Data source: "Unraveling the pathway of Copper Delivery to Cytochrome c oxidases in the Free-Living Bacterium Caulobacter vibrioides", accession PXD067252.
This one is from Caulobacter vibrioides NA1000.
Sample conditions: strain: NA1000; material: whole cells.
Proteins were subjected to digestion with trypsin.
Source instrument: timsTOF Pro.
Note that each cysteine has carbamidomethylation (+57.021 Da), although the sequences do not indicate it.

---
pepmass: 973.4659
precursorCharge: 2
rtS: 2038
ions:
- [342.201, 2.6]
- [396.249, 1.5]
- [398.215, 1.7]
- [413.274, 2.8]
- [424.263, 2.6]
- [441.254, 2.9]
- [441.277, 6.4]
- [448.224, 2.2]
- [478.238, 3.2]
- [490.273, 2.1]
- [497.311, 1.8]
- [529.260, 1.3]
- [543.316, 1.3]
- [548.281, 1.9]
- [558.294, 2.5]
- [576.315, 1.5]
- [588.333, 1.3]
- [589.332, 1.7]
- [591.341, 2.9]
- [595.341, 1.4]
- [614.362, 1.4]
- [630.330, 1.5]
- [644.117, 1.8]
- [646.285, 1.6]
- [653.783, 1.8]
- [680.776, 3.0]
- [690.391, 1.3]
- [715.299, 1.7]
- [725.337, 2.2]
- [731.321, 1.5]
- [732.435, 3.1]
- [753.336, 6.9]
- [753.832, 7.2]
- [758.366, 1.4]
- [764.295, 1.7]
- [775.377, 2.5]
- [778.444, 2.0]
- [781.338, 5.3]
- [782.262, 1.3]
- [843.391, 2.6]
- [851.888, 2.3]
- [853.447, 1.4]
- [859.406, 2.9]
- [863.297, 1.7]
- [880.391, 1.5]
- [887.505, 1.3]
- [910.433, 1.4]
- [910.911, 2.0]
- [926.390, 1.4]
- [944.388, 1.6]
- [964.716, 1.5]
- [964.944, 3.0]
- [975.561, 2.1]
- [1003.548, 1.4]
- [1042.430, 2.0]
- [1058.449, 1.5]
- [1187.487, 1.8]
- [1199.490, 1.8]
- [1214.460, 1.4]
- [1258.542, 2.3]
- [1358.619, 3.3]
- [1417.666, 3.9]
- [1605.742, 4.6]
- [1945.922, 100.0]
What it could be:
* LDLVFTAQNYHDMHNK [0.99]
Modifications: none
Mass error: +1.0 ppm
Matched intensity: 62%
Cleavages seen: 10 of 15
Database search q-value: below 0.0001
Protein's organism: Caulobacter vibrioides
Interpreted peaks: 398.22 y3, 529.26 y4, 781.34 y6, 944.39 y7, 1058.45 y8, 753.34 y12(2+), 859.41 y14(2+), 342.20 b3, 441.28 b4, 588.33 b5, 1417.67 b12, 843.39 b14(2+), 926.39 y7-H2O, 413.27 a4, 964.94 precursor-NH3(2+), 1945.92 precursor, 753.83 y12(2+)+i